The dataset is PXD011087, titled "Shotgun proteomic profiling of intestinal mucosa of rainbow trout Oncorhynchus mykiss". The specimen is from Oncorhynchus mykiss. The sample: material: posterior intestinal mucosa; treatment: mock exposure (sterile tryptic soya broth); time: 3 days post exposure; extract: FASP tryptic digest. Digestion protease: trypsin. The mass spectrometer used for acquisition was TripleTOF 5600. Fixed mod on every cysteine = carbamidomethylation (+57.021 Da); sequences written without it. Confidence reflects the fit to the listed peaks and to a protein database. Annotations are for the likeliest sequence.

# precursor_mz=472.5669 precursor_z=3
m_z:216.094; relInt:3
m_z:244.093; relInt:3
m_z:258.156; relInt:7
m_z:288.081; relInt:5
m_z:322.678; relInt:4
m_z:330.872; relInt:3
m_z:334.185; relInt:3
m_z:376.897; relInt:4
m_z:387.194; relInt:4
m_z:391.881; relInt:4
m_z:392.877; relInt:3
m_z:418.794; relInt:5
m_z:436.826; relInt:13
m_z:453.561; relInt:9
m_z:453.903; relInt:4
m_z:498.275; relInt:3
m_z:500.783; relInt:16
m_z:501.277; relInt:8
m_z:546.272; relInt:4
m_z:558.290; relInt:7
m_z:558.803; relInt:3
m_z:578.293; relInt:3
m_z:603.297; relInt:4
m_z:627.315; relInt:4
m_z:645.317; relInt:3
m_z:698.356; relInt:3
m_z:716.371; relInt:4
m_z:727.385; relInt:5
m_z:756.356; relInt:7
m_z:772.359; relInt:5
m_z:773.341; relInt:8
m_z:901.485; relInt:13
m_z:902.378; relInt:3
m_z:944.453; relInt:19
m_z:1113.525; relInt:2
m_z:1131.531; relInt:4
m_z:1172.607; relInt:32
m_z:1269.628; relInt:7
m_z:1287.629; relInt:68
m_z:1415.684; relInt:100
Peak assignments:
m/z 216.094: a3
m/z 244.093: b3
m/z 258.156: y4++
m/z 288.081: DGD internal
m/z 322.678: y5++
m/z 387.194: y6++
m/z 453.561: y12+++
m/z 498.275: y4-NH3
m/z 500.783: y8++
m/z 558.290: y9++
m/z 578.293: y10-NH3++
m/z 627.315: y5-NH3
m/z 756.356: y6-NH3
m/z 772.359: b8
m/z 901.485: y7
m/z 1172.607: y10
m/z 1269.628: y11-H2O
m/z 1287.629: y11
m/z 1415.684: parent
Leading candidate: GADGDVKEEPSRR (99%)
Modified residues: none
Elemental formula: C56H94N20O23
Theoretical neutral mass: 1414.6801 Da
Share of listed intensity explained: 74%
Bonds covered: 9 of 12
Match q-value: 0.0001
Protein match: High mobility group nucleosome-binding domain-containing protein 3 (GSONMT00081138001, A0A060VZ36)
Taxon: Oncorhynchus mykiss
Neutral mass: 1414.679 Da
Residues whose order the peaks leave open: P10-R13